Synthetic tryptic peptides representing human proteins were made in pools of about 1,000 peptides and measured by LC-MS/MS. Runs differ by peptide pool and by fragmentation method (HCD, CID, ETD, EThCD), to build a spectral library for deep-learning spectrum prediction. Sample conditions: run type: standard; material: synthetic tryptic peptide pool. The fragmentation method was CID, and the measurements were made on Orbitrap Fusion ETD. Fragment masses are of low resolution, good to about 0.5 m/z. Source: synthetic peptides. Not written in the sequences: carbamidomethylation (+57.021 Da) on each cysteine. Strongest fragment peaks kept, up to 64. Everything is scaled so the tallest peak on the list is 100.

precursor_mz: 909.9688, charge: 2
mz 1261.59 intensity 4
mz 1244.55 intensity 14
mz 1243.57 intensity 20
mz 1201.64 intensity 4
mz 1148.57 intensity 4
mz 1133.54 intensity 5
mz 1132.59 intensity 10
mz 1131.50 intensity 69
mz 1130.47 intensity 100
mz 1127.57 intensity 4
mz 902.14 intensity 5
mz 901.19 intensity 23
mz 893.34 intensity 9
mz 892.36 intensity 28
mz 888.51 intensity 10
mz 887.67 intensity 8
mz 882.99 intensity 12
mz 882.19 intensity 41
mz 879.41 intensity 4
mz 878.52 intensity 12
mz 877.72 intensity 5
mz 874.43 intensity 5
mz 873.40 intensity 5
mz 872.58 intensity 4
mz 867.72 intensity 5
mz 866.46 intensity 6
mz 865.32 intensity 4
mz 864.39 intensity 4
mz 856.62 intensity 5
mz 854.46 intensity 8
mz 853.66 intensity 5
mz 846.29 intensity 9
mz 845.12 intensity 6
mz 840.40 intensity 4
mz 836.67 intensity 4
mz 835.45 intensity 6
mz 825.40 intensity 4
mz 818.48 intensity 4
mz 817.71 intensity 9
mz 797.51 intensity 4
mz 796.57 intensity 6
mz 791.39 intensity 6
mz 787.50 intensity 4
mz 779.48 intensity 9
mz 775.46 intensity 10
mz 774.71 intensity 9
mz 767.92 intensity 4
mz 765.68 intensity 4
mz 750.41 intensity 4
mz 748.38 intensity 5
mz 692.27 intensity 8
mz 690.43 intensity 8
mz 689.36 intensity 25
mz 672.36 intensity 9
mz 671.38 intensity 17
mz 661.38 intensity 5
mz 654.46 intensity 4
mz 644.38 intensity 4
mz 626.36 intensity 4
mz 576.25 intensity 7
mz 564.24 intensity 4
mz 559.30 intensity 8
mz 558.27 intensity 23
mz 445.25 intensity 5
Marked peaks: [(1130.47, "y9+"), (1131.50, "y9+ iso1"), (689.36, "b6+"), (901.19, "p-H2O++"), (558.27, "b5-H2O+"), (1243.57, "y10+"), (671.38, "b6-H2O+"), (1244.55, "y10+ iso1"), (672.36, "b6-H2O+ iso1"), (690.43, "b6+ iso1"), (692.27, "y5+"), (559.30, "b5-H2O+ iso1"), (576.25, "b5+"), (791.39, "y6+"), (661.38, "a6+"), (445.25, "b4-H2O+"), (564.24, "y4+"), (1127.57, "b10+")]
Best candidate: FDLSLLPELVQCQEK (0.90)
Modified residues: only the fixed ones; Elemental formula: C81H131N19O26S; Theoretical neutral mass: 1817.9233 Da; Precursor error: -0.2 ppm; Share of listed intensity explained: 52%; Backbone bonds with an ion: 5 of 14; Measured neutral mass: 1817.923 Da; Termini: one end was not made by the enzyme